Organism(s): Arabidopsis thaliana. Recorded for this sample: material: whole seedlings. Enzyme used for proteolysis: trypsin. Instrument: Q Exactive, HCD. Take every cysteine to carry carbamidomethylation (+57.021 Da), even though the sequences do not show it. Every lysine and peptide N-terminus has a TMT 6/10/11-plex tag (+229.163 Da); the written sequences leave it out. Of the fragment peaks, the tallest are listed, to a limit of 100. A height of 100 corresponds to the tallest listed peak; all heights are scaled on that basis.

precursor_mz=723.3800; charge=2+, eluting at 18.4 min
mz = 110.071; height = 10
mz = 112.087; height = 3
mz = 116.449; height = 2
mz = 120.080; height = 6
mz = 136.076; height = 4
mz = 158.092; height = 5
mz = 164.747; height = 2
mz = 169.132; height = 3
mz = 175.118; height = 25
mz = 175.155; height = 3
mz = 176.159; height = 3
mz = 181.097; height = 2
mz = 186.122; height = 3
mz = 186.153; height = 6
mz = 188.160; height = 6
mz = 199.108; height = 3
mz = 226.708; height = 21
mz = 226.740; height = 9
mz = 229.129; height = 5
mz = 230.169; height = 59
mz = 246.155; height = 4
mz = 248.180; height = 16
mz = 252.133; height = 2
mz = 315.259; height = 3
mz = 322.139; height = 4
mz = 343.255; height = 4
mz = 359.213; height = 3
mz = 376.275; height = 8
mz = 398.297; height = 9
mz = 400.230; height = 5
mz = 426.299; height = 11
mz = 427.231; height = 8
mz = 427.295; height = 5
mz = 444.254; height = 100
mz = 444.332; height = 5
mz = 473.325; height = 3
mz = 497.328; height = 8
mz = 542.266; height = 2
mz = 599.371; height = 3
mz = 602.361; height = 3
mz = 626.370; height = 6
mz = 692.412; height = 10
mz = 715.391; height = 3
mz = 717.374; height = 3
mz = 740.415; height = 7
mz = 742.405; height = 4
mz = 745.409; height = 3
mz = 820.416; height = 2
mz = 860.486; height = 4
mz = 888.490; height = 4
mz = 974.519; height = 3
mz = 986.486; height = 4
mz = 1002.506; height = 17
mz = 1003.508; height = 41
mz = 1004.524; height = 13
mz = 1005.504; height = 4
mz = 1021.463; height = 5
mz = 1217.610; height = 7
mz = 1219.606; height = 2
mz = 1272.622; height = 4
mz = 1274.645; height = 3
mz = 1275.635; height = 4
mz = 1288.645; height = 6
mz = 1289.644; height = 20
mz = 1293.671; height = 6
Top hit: PVAENFDPTAR - 99%
Mods: only the fixed ones
Chemical formula: C61[13C]4H101N16[15N]O20
Calculated monoisotopic mass: 1444.7513 Da
Matched intensity: 50%
Bond coverage: 7 of 10
Protein: Ribulose bisphosphate carboxylase/oxygenase activase, chloroplastic (RCA, P10896)
Organism: Arabidopsis thaliana
Precursor neutral mass: 1444.745 Da
Peptide ends: one end was not made by the enzyme
Assignments:
m/z 444.254: y4
m/z 230.169: intact tag
m/z 175.118: y1
m/z 1002.506: b7
m/z 426.299: b2
m/z 398.297: a2
m/z 497.328: b3
m/z 427.231: y4-NH3
m/z 740.415: b5
m/z 626.370: b4
m/z 120.080: Imm-F
m/z 229.129: y2-NH3
m/z 158.092: y1-NH3
m/z 427.295: b2 M+1
m/z 246.155: y2
m/z 112.087: Imm-R-NH3
m/z 974.519: a7
m/z 542.266: y5-NH3